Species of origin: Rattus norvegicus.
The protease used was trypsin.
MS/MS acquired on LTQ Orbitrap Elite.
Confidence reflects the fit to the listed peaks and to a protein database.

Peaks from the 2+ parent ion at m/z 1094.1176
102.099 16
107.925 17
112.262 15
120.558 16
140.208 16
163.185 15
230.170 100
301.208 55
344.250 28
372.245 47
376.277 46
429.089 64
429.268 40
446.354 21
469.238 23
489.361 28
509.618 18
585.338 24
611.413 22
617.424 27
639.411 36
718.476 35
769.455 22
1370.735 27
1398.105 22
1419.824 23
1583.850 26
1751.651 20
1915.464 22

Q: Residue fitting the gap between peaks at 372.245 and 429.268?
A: For a gap of 57.023, the match is glycine (G), with residue mass 57.021.

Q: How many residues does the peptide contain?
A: The peptide has 17 residues.

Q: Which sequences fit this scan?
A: (+229.16)-AAGPLESSGIEEVTQLK(+229.16)
Estimated probability: 0.99

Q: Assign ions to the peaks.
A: {"tag ion": 230.17, "b1": 301.21, "a2": 344.25, "b2": 372.25, "y1": 376.28, "b3": 429.27, "y2": 489.36, "a5": 611.41, "y3": 617.42, "b5": 639.41, "y4": 718.48}